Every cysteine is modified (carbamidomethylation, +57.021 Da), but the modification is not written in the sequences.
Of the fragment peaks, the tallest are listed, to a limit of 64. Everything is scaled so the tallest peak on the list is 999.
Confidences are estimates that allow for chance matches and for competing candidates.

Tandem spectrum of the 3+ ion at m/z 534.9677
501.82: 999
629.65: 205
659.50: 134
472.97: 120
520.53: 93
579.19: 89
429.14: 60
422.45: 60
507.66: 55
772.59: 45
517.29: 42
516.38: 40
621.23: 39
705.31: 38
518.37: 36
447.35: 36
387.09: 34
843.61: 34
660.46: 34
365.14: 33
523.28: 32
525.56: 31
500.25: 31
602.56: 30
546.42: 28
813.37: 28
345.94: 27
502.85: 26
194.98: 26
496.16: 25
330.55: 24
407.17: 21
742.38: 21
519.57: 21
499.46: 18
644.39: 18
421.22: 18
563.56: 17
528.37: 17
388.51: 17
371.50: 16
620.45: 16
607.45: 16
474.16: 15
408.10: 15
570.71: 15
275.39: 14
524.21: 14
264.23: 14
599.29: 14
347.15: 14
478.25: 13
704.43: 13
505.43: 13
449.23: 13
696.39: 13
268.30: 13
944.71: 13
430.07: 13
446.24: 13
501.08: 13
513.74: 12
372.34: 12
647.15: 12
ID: (+42.01)-MTASLLNVSKDLLR - 0.90
Bonds covered: 4 of 13; Source protein: Zinc finger protein 946 (Zfp946, F6VWU8); Species: Mus musculus; Observed mass: 1601.881 Da
Marked peaks: 516.38 = y4 | 472.97 = y8++ | 629.65 = y11++ | 546.42 = b5 | 659.50 = b6 | 520.53 = y9-H2O++ | 660.46 = b6 M+1

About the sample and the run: The biological source of the sample is Mus musculus. Sample conditions: strain: C57BL/6J; material: soleus muscle; treatment: hypergravity. Proteins were cut into peptides with trypsin. Measurements were performed with LTQ Orbitrap Elite as the instrument. Expect fragment mass errors of up to 0.5 m/z.